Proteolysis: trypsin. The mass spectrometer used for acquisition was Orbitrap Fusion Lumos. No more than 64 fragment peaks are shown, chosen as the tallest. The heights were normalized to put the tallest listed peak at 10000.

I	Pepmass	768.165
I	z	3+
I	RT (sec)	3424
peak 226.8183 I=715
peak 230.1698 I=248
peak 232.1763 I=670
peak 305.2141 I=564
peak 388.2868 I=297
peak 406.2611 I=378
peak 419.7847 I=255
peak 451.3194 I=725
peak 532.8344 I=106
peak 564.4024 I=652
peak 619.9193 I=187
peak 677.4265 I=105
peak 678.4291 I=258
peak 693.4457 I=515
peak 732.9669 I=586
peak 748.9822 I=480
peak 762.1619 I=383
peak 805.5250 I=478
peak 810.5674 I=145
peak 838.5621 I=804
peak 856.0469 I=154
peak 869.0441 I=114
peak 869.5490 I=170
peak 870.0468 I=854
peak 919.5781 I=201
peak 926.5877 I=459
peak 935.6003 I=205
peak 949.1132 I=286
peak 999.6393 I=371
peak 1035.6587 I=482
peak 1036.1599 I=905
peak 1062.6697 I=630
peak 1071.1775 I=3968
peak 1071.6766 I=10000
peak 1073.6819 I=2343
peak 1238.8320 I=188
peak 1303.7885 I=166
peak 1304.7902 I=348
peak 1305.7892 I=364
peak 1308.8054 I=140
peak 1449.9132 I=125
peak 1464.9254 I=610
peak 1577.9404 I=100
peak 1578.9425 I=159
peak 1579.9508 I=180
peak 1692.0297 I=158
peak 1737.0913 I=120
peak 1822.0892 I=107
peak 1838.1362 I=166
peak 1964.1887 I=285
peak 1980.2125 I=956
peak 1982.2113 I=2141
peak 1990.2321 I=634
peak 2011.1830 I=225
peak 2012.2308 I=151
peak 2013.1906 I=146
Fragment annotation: 451.3194 y1 | 564.4024 y2 | 693.4457 y3 | 1238.8320 y5 | 619.9193 y5++ | 1464.9254 y7 | 732.9669 y7++ | 949.1132 y8++ | 406.2611 b1 | 838.5621 b2 | 419.7847 b2++ | 532.8344 b4++ | 748.9822 b5++ | 805.5250 b6++ | 870.0468 b7++ | 926.5877 b8++ | 810.5674 a2 | 762.1619 prec-H2O+++ | 305.2141 cleaved tag
Interpretation: (+304.21)-TK(+304.21)PEK(+304.21)LELK(+304.21) (confidence 99%)
Modifications: a TMTpro tag on the N-terminus, a TMTpro tag on K2, a TMTpro tag on K5 and a TMTpro tag on K9
Calculated monoisotopic mass: 2301.4778 Da
Matched intensity: 23%
Bonds covered: 7 of 8
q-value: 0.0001
Residues the ladder does not order: P3-E4